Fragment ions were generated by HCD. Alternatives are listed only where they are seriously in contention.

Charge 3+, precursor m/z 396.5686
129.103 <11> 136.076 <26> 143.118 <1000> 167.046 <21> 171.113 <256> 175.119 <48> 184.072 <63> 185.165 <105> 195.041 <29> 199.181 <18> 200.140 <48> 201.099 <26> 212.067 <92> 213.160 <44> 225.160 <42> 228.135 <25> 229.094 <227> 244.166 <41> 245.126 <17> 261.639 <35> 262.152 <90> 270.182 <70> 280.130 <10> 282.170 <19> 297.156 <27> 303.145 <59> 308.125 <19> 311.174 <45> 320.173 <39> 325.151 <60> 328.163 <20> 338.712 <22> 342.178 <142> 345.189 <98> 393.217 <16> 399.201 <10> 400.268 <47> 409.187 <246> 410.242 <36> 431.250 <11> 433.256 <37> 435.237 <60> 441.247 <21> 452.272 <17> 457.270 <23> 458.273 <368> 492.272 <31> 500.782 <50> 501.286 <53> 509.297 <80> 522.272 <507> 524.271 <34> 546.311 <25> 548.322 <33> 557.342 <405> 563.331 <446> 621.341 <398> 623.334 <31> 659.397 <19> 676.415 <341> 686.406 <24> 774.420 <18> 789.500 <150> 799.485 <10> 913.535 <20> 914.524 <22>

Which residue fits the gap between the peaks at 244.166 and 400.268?
With a residue mass of 156.101, arginine (R) matches the gap of 156.102.

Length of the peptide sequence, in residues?
10 residues in total.

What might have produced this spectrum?
GLNNLIYRPK (0.99)

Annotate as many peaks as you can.
129.103 = y1-H2O, 136.076 = immonium Y, 143.118 = a2, 171.113 = b2, 244.166 = y2, 282.170 = y4(2+), 338.712 = y5(2+), 342.178 = internal LNN, 399.201 = b4, 400.268 = y3, 433.256 = internal IYR, 452.272 = y7(2+), 500.782 = y8-NH3(2+), 501.286 = y8-NH3(2+) isotope, 509.297 = y8(2+), 546.311 = y4-NH3, 563.331 = y4, 676.415 = y5, 789.500 = y6

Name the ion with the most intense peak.
You are looking at a2 at m/z 143.118, which corresponds to the first 2 residues (GL), charge 1+, minus CO.

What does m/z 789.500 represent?
m/z 789.500 is due to y6, that is, the last 6 residues (LIYRPK), charge 1+.

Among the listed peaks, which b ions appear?
b2 and b4.

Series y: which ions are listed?
y2, y3, y4, y5, y6, y7 and y8.